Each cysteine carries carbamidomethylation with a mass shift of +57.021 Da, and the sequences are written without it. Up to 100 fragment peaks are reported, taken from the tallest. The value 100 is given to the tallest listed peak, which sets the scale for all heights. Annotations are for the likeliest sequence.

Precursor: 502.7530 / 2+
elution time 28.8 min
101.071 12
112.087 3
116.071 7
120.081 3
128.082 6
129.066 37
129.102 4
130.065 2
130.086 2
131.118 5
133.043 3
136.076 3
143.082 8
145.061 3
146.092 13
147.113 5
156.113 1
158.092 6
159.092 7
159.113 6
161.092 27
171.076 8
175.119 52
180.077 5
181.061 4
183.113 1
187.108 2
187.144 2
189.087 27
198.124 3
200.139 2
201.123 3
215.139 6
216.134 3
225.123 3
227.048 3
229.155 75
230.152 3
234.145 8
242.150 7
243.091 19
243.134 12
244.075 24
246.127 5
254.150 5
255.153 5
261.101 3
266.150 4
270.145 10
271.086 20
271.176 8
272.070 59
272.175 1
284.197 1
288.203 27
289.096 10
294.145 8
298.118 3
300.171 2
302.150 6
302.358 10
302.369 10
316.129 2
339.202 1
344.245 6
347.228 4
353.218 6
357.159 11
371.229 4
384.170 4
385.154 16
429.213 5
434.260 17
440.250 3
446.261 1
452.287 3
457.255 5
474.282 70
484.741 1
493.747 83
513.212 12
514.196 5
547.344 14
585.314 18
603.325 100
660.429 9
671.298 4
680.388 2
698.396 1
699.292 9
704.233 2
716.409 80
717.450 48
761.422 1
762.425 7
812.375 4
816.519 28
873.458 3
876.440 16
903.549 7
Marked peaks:
- y1 +R, 175.119
- y2 +L, 288.203
- y3 +W, 474.282
- y4 +E, 603.325
- y5 +I, 716.409
- y6 +C, 876.440
- b2 +QC, 289.096
- y1-NH3, 158.092
- y2-NH3, 271.176
- y3-NH3, 457.255
- y4-H2O, 585.314
- y5-H2O, 698.396
- b2-H2O, 271.086
- b2-NH3, 272.070
- b3-H2O, 384.170
- b3-NH3, 385.154
- b4-H2O, 513.212
- b4-NH3, 514.196
- b5-H2O, 699.292
- b6-H2O, 812.375
- a1, 101.071
- a2, 261.101
- p-H2O²⁺, 493.747
- int. IE-CO, 215.139
- int. IE-H2O, 225.123
- int. IE, 243.134
- int. WL-CO, 272.175
- int. EW-H2O, 298.118
- int. WL, 300.171
- int. EW, 316.129
- int. IEW, 429.213
- immonium R-NH3, 112.087
- immonium C(cam), 133.043
- immonium W, 159.092
Best match: QCIEWLR, probability 0.99
PTMs: only the fixed ones | Formula: C44H69N13O12S | Theoretical neutral mass: 1003.4909 Da | Share of listed intensity explained: 54% | Backbone bonds with an ion: 6 of 6 | From protein: NADH-quinone oxidoreductase subunit D (nuoD, Q5ZRU1) | Residues: 298-304 | Species: Legionella pneumophila | Order taken from the database: none

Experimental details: Biological source: Legionella pneumophila. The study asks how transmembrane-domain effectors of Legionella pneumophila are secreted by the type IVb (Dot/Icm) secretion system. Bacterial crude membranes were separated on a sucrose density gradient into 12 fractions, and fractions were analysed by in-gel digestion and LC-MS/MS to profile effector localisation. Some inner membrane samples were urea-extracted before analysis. Protease for the digest: trypsin. How were the spectra acquired? On Q Exactive, using HCD.